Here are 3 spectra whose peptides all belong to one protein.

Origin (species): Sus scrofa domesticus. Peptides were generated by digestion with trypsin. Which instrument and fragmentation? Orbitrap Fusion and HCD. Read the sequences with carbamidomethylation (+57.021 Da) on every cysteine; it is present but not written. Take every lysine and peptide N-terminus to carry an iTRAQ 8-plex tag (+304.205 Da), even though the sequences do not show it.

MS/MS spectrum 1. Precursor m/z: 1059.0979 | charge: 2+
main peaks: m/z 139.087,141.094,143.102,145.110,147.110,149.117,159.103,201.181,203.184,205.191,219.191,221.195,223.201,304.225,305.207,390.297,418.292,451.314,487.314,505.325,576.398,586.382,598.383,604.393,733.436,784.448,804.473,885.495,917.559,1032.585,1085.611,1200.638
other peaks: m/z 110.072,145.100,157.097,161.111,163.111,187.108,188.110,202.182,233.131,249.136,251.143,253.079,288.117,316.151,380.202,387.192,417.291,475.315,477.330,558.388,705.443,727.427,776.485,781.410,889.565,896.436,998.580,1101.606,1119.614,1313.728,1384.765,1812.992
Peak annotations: 451.314 -> y1, 598.383 -> y2, 727.427 -> y3, 784.448 -> y4, 885.495 -> y5, 998.580 -> y6, 1085.611 -> y7, 1200.638 -> y8, 1313.728 -> y9, 1384.765 -> y10, 418.292 -> b1, 505.325 -> b2, 604.393 -> b3, 733.436 -> b4, 804.473 -> b5, 917.559 -> b6, 1032.585 -> b7, 1119.614 -> b8, 487.314 -> b2-H2O, 586.382 -> b3-H2O, 1101.606 -> b8-H2O, 390.297 -> a1, 477.330 -> a2, 576.398 -> a3, 705.443 -> a4, 889.565 -> a6, 187.108 -> internal SV, 288.117 -> internal TGE, 316.151 -> internal SVE
Putative peptide: LSVEALN[Deamidated]SLTGEFK
Chance of being right: 99%
Alternatives: nothing close

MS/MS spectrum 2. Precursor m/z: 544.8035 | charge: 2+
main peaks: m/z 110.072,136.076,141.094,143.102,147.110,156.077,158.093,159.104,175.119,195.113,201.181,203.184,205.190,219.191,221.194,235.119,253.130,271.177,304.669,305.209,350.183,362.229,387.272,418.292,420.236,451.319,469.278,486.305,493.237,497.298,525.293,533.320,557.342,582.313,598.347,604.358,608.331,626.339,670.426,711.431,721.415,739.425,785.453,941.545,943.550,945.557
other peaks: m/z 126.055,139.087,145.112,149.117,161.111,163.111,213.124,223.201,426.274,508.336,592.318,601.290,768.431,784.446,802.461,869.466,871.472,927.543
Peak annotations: 156.077 -> y1, 253.130 -> y2, 350.183 -> y3, 362.229 -> b1, 525.293 -> b2, 626.339 -> b3, 739.425 -> b4, 235.119 -> y2-H2O, 608.331 -> b3-H2O, 721.415 -> b4-H2O, 497.298 -> a2, 598.347 -> a3, 711.431 -> a4, 110.072 -> imm. H, 136.076 -> imm. Y, 305.209 -> whole tag
Putative peptide: GYTLPPH
Chance of being right: 99%
Alternatives: nothing close

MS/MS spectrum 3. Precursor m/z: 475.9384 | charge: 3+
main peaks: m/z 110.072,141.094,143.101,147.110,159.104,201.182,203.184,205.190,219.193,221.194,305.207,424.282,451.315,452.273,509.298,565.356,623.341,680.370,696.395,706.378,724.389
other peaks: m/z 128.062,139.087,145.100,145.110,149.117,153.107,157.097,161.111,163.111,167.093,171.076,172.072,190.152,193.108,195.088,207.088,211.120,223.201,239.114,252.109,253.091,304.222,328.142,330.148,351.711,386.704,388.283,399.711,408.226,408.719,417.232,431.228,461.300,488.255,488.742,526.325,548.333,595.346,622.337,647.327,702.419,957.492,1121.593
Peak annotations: 451.315 -> y1, 565.356 -> y2, 702.419 -> y3, 351.711 -> y3²⁺, 452.273 -> b1, 509.298 -> b2, 623.341 -> b3, 724.389 -> b4, 431.228 -> b5²⁺, 488.255 -> b6²⁺, 548.333 -> y2-NH3, 706.378 -> b4-H2O, 424.282 -> a1, 595.346 -> a3, 696.395 -> a4, 172.072 -> internal GN, 239.114 -> internal TH, 252.109 -> internal HN, 110.072 -> imm. H
Putative peptide: FGNTHNK
Chance of being right: 99%
Alternatives: nothing close

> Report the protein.
Creatine kinase M-type (CKM, Q5XLD3).

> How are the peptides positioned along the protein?
FGNTHNK (3-9), GYTLPPH (139-145), LSVEALNSLTGEFK (157-170).

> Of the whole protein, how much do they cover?
28 of 381 amino acid residues (7%).